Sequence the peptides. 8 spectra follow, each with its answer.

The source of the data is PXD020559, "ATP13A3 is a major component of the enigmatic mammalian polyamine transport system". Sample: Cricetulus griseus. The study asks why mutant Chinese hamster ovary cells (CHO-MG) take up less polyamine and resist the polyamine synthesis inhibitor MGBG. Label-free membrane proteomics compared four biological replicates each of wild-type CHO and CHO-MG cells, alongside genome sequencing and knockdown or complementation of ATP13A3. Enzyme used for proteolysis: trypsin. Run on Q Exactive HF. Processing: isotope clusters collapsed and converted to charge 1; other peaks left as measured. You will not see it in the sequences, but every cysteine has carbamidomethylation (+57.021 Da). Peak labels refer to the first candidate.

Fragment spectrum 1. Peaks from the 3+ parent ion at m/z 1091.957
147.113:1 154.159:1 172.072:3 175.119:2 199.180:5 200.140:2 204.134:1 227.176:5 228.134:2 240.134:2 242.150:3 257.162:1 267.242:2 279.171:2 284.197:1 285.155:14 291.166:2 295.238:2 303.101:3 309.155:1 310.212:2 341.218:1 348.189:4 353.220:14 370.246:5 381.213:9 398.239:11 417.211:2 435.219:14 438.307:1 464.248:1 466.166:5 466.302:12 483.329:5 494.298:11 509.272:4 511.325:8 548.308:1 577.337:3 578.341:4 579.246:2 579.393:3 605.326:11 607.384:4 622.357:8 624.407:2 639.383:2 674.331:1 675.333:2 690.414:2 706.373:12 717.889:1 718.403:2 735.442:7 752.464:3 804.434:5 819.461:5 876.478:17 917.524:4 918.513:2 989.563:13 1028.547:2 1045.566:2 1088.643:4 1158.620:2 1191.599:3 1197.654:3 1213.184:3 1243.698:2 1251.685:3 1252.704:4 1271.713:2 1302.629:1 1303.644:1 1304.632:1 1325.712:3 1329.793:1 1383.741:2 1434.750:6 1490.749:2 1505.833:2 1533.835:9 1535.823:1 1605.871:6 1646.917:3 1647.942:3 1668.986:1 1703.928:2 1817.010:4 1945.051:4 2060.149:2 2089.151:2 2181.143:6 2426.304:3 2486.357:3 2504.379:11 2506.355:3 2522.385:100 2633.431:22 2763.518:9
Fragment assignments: y1+ +K (147.113), y2+ +G (204.134), y3+ +S (291.166), y4+ +G (348.189), y5+ +S (435.219), y6+ +I (548.308), y7+ +G (605.326), y8+ +T (706.373), y9+ +L (819.461), y10+ +G (876.478), y11+ +L (989.563), y12+ +V (1088.643), y13+ +Y (1251.685), y17+ (1605.871), y20+ +PEL (1945.051), y24++ (1213.184), y25+ +P (2522.385), y26++ +Q (1325.712), y27+ +L (2763.518), b2+ +IL (227.176), b3+ +G (284.197), b4+ +N (398.239), b5+ +L (511.325), b6+ +L (624.407), b7+ +Q (752.464), b12+ (1329.793), b15+ +PEL (1668.986), y5-H2O+ (417.211), y25-H2O+ (2504.379), y25-H2O++ (1252.704), y26-NH3+ (2633.431), b4-NH3+ (381.213), b5-NH3+ (494.298), b6-NH3+ (607.384), b7-NH3+ (735.442), b17-NH3++ (918.513), a2+ (199.180), a4+ (370.246), a5+ (483.329), GN internal (172.072), NL-CO internal (200.140), NL internal (228.134), LQ internal (242.150), LGN internal (285.155), PPN internal (309.155), NLL internal (341.218), PPNLR internal (578.341)
Plausible peptides: {"ILGNLLQPPNLRPELPSGLYVLGLTGISGSGK": 0.99}
Bond coverage: 22 of 31

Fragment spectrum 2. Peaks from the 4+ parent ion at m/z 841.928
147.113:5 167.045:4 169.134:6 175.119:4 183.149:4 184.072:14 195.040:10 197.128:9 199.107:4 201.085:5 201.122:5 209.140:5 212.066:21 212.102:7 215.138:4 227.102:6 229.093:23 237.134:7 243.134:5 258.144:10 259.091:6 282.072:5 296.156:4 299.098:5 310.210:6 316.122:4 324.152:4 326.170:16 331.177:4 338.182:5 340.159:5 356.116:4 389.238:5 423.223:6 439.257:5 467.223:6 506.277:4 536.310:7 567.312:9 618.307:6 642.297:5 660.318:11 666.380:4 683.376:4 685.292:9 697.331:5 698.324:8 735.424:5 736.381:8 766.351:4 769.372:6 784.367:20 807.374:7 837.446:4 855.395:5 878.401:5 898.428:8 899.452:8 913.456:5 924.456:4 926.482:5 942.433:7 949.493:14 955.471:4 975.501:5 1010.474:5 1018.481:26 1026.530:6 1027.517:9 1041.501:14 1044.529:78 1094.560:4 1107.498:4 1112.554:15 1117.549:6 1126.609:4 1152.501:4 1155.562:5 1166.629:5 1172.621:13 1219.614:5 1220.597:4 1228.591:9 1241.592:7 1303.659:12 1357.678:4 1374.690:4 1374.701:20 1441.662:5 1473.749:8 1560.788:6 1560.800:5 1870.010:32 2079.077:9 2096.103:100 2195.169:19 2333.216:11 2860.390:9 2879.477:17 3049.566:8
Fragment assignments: y1+ +K (147.113), y3+ +LE (389.238), y5+ +ND (618.307), y9+ (1044.529), y10+ +K (1172.621), y11+ +M (1303.659), y12+ +A (1374.701), y14+ +SV (1560.800), y15++ +I (837.446), y17+ +PV (1870.010), y19+ +PE (2096.103), y20+ +V (2195.169), y26+ (2879.477), y28+ +GL (3049.566), b2+ +NN (229.093), b3+ +S (316.122), y2-H2O+ (258.144), y12-NH3+ (1357.678), y19-NH3+ (2079.077), b2-NH3+ (212.066), b3-NH3+ (299.098), b4-NH3+ (356.116), b11-H2O+ (1152.501), VP-CO internal (169.134), VP internal (197.128), PE-CO internal (199.107), LS internal (201.122), HV-CO internal (209.140), LE-CO internal (215.138), PE internal (227.102), HV internal (237.134), LE internal (243.134), PVI internal (310.210), PEP internal (324.152), VPE internal (326.170), AMK internal (331.177), SIH internal (338.182), VPEP internal (423.223), EPVI internal (439.257), ESIH internal (467.223), PEPVI internal (536.310)
Plausible peptides: {"NNSGLSMESIHVPEPVISVAMKPSNKNDLEK": 0.99}
Bond coverage: 15 of 30

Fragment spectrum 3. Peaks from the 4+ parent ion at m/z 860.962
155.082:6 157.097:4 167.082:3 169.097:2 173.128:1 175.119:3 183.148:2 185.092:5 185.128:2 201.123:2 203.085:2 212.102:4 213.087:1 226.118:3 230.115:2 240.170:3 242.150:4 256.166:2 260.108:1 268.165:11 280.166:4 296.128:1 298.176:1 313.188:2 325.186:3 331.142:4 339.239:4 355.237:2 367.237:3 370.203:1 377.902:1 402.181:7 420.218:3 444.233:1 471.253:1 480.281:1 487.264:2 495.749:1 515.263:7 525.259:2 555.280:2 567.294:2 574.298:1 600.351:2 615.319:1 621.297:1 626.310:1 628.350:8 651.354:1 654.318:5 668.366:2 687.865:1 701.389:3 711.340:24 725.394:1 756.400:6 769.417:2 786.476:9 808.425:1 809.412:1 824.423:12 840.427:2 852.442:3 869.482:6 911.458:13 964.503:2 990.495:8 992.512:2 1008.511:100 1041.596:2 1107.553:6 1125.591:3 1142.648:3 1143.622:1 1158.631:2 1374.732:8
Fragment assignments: y1+ +R (175.119), y4+ +GTS (420.218), y5+ +F (567.294), y6+ +S (654.318), y7+ +G (711.340), y8+ +L (824.423), y9+ +S (911.458), y10+ +P (1008.511), y14+ (1374.732), y14++ (687.865), y23++ (1158.631), b2+ +AM (203.085), b3+ +Q (331.142), b4+ +A (402.181), b5+ +L (515.263), b6+ +L (628.350), b7+ +Q (756.400), b8+ +I (869.482), b10+ +QQ (1125.591), y10-H2O+ (990.495), y10-H2O++ (495.749), a6+ (600.351), PG internal (155.082), PS-CO internal (157.097), PS-H2O internal (167.082), AP internal (169.097), SL-CO internal (173.128), PS internal (185.092), AL internal (185.128), SL internal (201.123), QT-H2O internal (212.102), APG internal (226.118), QT internal (230.115), LQ internal (242.150), MQ internal (260.108), PGL internal (268.165), PSL-H2O internal (280.166), PSL internal (298.176), QAL internal (313.188), QTLQ internal (471.253)
Plausible peptides: {"AMQALLQIQQGLQTLQTEAPGLVPSLGSFGTSR": 0.99}
Bond coverage: 17 of 32

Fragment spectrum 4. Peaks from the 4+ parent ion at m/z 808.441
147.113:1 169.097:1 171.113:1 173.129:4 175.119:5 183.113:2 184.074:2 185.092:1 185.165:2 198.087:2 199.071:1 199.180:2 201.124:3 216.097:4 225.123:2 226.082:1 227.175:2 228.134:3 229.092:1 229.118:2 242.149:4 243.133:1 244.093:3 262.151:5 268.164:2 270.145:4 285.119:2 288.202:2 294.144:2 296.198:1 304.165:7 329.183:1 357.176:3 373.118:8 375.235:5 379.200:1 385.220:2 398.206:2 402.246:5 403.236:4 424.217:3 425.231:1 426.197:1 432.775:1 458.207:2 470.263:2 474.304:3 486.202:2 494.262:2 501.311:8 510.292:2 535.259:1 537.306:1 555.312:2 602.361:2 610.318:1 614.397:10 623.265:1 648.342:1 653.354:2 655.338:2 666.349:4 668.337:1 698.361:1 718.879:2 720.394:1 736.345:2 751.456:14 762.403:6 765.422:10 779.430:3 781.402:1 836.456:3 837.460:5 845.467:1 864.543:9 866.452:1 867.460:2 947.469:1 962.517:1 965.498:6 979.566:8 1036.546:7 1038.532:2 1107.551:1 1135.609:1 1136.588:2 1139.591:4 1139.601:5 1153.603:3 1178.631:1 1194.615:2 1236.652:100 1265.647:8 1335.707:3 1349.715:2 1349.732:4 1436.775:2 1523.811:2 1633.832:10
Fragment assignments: y1+ +R (175.119), y2+ +L (288.202), y3+ +N (402.246), y4+ +V (501.311), y5+ +L (614.397), y6+ +H (751.456), y7+ +I (864.543), y7++ (432.775), y8+ +D (979.566), y9+ +C (1139.601), y10+ +P (1236.652), y11+ +L (1349.732), y12+ +S (1436.775), y12++ (718.879), y13+ +S (1523.811), y13++ (762.403), b2+ +LS (201.124), b6+ (555.312), b11+ (1153.603), y3-NH3+ (385.220), y10-NH3++ (610.318), y14-H2O+ (1633.832), b2-H2O+ (183.113), b3-H2O+ (270.145), b6-H2O+ (537.306), b7-H2O+ (666.349), b8-H2O+ (779.430), b11-H2O+ (1135.609), b11-NH3+ (1136.588), b13-H2O+ (1335.707), a2+ (173.129), PA internal (169.097), AV internal (171.113), SP internal (185.092), QS-H2O internal (198.087), LL-CO internal (199.180), QS internal (216.097), EL-H2O internal (225.123), NE-H2O internal (226.082), LL internal (227.175), LN internal (228.134), VE internal (229.118), LQ internal (242.149), EL internal (243.133), NE internal (244.093), PAV internal (268.164), LQS internal (329.183), LNE internal (357.176), PCD internal (373.118), SLPC internal (458.207), ELLN internal (470.263), LPCD internal (486.202), PAVEL internal (510.292), PCDIHL internal (736.345)
Plausible peptides: {"LSSPAVELLNELSLLQSSLPCDIHLVNLR": 0.99}
Bond coverage: 16 of 28

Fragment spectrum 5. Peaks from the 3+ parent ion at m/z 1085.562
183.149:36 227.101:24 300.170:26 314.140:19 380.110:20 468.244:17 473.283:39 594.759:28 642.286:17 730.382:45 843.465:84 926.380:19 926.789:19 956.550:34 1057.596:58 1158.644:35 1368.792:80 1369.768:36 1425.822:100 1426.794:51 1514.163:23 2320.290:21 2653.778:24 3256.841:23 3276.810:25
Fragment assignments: y5+ (473.283), y7+ +EQ (730.382), y8+ +L (843.465), y9+ +I (956.550), y10+ +T (1057.596), y11+ +T (1158.644), y13+ +PL (1368.792), b2+ +LW (300.170), PE internal (227.101), PELQ internal (468.244)
Plausible peptides: {"LWPELQDNGGDYVSAALGPLTTILEQGLGAR": 0.90}
Bond coverage: 8 of 30

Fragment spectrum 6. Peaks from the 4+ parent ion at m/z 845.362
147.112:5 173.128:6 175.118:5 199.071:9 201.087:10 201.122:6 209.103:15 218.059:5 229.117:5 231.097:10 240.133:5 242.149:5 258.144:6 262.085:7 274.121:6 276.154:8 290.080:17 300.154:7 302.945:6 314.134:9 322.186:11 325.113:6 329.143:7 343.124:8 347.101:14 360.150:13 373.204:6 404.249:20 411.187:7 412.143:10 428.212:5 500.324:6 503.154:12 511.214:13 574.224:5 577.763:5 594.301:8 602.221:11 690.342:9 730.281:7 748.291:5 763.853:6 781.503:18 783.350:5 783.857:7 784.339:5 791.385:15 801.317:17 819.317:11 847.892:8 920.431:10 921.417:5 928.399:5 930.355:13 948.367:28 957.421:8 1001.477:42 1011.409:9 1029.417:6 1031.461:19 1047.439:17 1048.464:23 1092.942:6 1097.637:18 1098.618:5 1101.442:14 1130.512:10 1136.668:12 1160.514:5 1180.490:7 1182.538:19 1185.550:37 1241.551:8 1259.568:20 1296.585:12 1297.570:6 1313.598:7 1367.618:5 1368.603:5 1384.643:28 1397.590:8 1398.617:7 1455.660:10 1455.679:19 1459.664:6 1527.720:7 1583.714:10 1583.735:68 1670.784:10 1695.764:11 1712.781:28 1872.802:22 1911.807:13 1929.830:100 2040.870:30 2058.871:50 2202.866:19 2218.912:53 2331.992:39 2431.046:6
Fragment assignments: y1+ +K (147.112), y2+ +E (276.154), y3+ +K (404.249), y6+ +GND (690.342), y7+ +T (791.385), y8+ +E (920.431), y10+ +HQ (1185.550), y11+ +Q (1313.598), y12+ +A (1384.643), y13+ +A (1455.679), y14++ +A (763.853), y15+ +G (1583.735), y16+ +E (1712.781), y17+ +C (1872.802), y18+ +G (1929.830), y19+ +E (2058.871), y20+ +C (2218.912), y21+ +I (2331.992), y22+ +V (2431.046), b7+ (748.291), b8+ +A (819.317), b9+ +E (948.367), b10+ +V (1047.439), b11+ +I (1160.514), y2-H2O+ (258.144), y9-NH3+ (1031.461), y11-NH3+ (1296.585), y12-NH3+ (1367.618), y15-NH3++ (783.857), y16-NH3+ (1695.764), y16-H2O++ (847.892), y17-NH3++ (928.399), y18-H2O+ (1911.807), y19-H2O+ (2040.870), y20-NH3++ (1101.442), b2-H2O+ (199.071), b4-H2O+ (343.124), b5-H2O+ (503.154), b6-H2O+ (602.221), b7-H2O+ (730.281), b8-H2O+ (801.317), b9-H2O+ (930.355), b10-H2O+ (1029.417), AE internal (201.087), EV-CO internal (201.122), GC internal (218.059), EV internal (229.117), ET internal (231.097), CE-CO internal (262.085), IC internal (274.121), CE internal (290.080), AEV internal (300.154), QAE internal (329.143), CEG internal (347.101), VQAE internal (428.212)
Plausible peptides: {"ESSGCVQAEVICEGCEGAAAQHQETGNDKEK": 0.99}
Bond coverage: 21 of 30

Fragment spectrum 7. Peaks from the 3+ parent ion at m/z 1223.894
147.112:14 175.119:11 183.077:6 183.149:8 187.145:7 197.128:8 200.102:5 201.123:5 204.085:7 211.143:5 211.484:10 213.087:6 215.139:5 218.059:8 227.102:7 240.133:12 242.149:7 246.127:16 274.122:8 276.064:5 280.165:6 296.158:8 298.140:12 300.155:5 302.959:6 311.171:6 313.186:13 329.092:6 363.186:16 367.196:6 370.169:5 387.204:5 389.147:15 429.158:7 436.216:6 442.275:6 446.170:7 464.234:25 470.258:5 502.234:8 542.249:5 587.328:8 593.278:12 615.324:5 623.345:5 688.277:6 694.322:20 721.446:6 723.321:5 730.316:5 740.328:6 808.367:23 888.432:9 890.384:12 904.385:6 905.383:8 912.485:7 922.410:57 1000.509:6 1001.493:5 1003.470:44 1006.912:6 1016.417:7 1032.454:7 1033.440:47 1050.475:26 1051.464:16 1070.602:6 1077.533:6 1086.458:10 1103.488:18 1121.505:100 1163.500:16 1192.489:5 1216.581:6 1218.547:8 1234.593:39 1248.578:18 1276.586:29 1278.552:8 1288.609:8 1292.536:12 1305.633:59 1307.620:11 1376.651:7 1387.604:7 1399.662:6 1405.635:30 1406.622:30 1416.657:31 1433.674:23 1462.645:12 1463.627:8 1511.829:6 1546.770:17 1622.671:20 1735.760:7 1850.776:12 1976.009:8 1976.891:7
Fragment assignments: y1+ +K (147.112), y3+ +SE (363.186), y4+ +T (464.234), y5+ +E (593.278), y6+ +T (694.322), y7+ +N (808.367), y8+ +N (922.410), y9+ +Q (1050.475), y10+ +A (1121.505), y11+ +L (1234.593), y12+ +A (1305.633), y13+ +Q (1433.674), y14+ +L (1546.770), b2+ +IT (215.139), b8+ (888.432), b9+ +D (1003.470), b9++ (502.234), b10+ +C (1163.500), b11+ +L (1276.586), b12+ +E (1405.635), b13+ +G (1462.645), b14+ +C (1622.671), b15+ +L (1735.760), b16+ +D (1850.776), b21++ (1218.547), y8-H2O+ (904.385), y8-NH3+ (905.383), y9-H2O+ (1032.454), y9-NH3+ (1033.440), y10-H2O+ (1103.488), y11-H2O+ (1216.581), y12-NH3+ (1288.609), y13-NH3+ (1416.657), b2-H2O+ (197.128), b8-NH3++ (436.216), b12-H2O+ (1387.604), b13-NH3++ (723.321), a2+ (187.145), QA internal (200.102), GC internal (218.059), LQ internal (242.149), CL-CO internal (246.127), CL internal (274.122), DC internal (276.064), LEG internal (300.155), LQA internal (313.186), CLL internal (387.204), DCL internal (389.147), GCLD internal (446.170)
Plausible peptides: {"ITATDRTEDCLEGCLDCLLQALAQNNTETSEK": 0.99}
Bond coverage: 23 of 31

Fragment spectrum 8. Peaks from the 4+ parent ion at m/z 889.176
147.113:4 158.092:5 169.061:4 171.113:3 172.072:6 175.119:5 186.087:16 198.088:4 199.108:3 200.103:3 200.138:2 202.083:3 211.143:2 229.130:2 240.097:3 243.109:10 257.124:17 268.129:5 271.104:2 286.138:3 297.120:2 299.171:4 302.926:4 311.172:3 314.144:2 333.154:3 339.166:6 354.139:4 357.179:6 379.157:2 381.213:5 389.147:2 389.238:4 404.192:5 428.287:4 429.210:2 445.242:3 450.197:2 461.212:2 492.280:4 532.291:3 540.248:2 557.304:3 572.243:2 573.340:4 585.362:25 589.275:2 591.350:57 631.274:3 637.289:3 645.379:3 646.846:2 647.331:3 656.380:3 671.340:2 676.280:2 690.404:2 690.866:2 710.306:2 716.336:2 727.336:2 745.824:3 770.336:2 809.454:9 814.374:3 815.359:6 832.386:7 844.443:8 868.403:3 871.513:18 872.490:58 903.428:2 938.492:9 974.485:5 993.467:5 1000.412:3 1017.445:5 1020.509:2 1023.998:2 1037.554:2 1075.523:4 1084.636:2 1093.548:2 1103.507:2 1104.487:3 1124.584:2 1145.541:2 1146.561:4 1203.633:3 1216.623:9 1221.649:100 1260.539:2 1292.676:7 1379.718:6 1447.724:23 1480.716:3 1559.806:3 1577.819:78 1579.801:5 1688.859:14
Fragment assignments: y1+ +K (147.113), y3+ +LE (389.238), y5+ +PV (585.362), y7+ +SH (809.454), y8+ +E (938.492), y9+ +V (1037.554), y10+ +S (1124.584), y11+ +P (1221.649), y12+ +A (1292.676), y12++ (646.846), y13+ +S (1379.718), y15+ +PT (1577.819), y19++ (974.485), b2+ +NA (186.087), b3+ +A (257.124), b4+ +F (404.192), b5+ +G (461.212), b6+ +Q (589.275), b9+ +SGV (832.386), b10+ +A (903.428), b12+ +NS (1104.487), y11-H2O+ (1203.633), y15-H2O+ (1559.806), y16-NH3+ (1688.859), y16-H2O++ (844.443), b2-NH3+ (169.061), b3-NH3+ (240.097), b6-NH3+ (572.243), b9-H2O+ (814.374), b9-NH3+ (815.359), a2+ (158.092), a3+ (229.130), VA internal (171.113), GN internal (172.072), PT internal (199.108), AQ internal (200.103), NS internal (202.083), GNA internal (243.109), PTS-H2O internal (268.129), PTS internal (286.138), NAQ internal (314.144), FGQ internal (333.154), ESH internal (354.139), PTSA internal (357.179), PSVESH internal (637.289)
Plausible peptides: {"NAAFGQSGVANSDSNSVGNAQPTSAPSVESHPVLEK": 0.99}
Bond coverage: 20 of 35